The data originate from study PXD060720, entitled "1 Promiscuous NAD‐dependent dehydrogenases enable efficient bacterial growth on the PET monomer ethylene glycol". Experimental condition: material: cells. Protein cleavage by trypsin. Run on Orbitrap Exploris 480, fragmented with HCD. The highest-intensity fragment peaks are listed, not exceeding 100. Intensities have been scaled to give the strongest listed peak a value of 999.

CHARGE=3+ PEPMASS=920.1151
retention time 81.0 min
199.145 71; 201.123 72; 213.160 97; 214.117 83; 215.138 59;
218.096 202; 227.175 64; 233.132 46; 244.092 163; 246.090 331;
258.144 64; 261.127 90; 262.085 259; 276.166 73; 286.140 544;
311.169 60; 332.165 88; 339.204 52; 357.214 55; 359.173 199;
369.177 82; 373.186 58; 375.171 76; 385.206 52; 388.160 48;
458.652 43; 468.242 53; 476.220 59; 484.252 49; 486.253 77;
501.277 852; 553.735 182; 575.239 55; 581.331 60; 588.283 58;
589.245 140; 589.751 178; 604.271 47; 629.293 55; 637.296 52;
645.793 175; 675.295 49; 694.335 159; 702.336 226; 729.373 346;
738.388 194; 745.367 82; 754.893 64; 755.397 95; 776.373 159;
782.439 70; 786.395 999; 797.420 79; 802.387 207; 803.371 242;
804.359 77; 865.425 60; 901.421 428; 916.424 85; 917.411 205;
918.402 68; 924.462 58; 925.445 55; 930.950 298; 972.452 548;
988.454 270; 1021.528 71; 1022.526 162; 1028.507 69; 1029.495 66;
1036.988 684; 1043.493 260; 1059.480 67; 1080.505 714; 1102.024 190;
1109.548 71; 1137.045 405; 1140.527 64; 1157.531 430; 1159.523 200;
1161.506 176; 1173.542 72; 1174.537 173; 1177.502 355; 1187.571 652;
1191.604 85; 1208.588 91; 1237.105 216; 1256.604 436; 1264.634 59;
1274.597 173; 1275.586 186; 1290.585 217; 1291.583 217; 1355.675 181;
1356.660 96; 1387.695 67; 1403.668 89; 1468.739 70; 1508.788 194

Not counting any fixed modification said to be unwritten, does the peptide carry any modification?
Yes. On the peptide: oxidation on M2.

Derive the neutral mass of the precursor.
It is 2757.323 Da, since (m/z − 1.00728) × 3 gives that value.

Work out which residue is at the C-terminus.
Arginine (R).

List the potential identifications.
NM[+15.9949]ITGAAQMDGAILVVNAADGPMPQTR [95%]

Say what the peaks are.
276.166  y2 +TR
501.277  y4 +PQ
729.373  y6 +PM
786.395  y7 +G
901.421  y8 +D
972.452  y9 +A
1043.493  y10 +A
1157.531  y11 +N
1256.604  y12 +V
1355.675  y13 +V
1468.739  y14 +L
262.085  b2 +NM[+15.9949]
375.171  b3 +I
476.220  b4 +T
604.271  b6 +GA
803.371  b8 +AQ
1177.502  b12
1290.585  b13 +I
1403.668  b14 +L
484.252  y4-NH3
1140.527  y11-NH3
311.169  b3-CH4SO
244.092  int(DGA)
1291.583  b13 M+1

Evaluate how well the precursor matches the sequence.
We calculate m/z 920.1155, so the error is -0.5 ppm.

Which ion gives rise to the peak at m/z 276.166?
It is y2 at m/z 276.166: the last 2 residues (TR), charge 1+.